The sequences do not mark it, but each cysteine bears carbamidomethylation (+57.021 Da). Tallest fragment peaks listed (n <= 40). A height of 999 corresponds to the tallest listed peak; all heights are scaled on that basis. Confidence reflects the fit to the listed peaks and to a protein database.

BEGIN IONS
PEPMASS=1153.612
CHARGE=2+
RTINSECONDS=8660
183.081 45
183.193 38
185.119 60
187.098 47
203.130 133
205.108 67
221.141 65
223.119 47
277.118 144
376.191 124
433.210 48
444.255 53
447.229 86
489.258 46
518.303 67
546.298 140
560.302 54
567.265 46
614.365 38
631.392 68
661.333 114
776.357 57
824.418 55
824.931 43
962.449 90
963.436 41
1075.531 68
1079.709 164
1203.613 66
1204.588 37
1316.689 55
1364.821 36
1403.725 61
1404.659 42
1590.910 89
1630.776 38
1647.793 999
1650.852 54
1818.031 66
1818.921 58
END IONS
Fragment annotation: 661.333 y6, 776.357 y7, 962.449 y8, 1075.531 y9, 1316.689 y11, 1403.725 y12, 824.418 y14(2+), 277.118 b2, 376.191 b3, 546.298 b5, 1630.776 y14-NH3, 518.303 a5
Putative IDs:
1. FEVLGIPFSLQLWDTAGQER (confidence 90%)
PTMs: none | Chemical formula: C107H160N26O31 | Theoretical neutral mass: 2305.1743 Da | Share of listed intensity explained: 28% | Bond coverage: 10 of 19 | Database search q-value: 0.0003 | Species: Homo sapiens | Precursor neutral mass: 2305.209 Da | Stretches of unproven order: F1-E2, L4-G5, P7-F8, L10-Q11, T15-R20

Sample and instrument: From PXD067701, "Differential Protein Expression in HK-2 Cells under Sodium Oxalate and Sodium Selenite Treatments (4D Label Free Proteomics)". organism=Homo sapiens. Recorded for this sample: strain: HK-2; material: cells. Peptides were generated by digestion with trypsin. Instrument used: Q Exactive. Fragmentation used: HCD.